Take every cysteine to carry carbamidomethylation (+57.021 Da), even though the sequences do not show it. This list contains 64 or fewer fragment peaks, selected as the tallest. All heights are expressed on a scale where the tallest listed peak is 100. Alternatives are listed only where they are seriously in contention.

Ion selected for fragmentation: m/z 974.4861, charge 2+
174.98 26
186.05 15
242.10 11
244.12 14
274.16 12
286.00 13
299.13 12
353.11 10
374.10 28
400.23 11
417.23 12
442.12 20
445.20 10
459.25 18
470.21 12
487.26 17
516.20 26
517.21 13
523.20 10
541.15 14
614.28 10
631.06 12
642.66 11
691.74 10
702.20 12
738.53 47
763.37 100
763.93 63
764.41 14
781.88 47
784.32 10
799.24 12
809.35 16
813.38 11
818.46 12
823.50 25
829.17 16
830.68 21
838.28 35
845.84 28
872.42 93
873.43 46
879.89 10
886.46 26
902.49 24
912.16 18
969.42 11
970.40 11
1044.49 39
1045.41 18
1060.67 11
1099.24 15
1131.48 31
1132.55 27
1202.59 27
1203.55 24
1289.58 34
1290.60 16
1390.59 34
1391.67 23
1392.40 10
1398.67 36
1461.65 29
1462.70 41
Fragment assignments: 174.98 is y1 | 417.23 is y3 | 516.20 is y4 | 702.20 is y6 | 872.42 is y8 | 1044.49 is y10 | 1131.48 is y11 | 1202.59 is y12 | 1289.58 is y13 | 1390.59 is y14 | 1461.65 is y15 | 374.10 is b4 | 487.26 is b5 | 286.00 is y2-H2O | 614.28 is y5-NH3 | 969.42 is y9-H2O | 242.10 is b3-H2O | 470.21 is b5-NH3 | 541.15 is b6-NH3 | 799.24 is b9-H2O | 459.25 is a5 | 873.43 is y8 isotope | 1045.41 is y10 isotope | 1132.55 is y11 isotope | 1203.55 is y12 isotope | 1290.60 is y13 isotope | 1391.67 is y14 isotope
Top hit: TSANIATSASGN(+0.98)GLADVLER
Reliability: good, 95%
Mods: deamidation on N12
Monoisotopic mass: 1946.9545 Da
Error: +1.6 ppm
Intensity explained: 45%
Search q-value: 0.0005
Species: Trichodesmium erythraeum
Measured neutral mass: 1946.958 Da
Residues whose order the peaks leave open: T1-N4, G11-N12, G13-L14, A15-D16, L18-E19

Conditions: The specimen is from Trichodesmium erythraeum IMS101. Proteolysis was carried out with trypsin. These spectra were measured on Orbitrap Fusion. Fragments were measured at unit resolution, so match them within 0.5 m/z.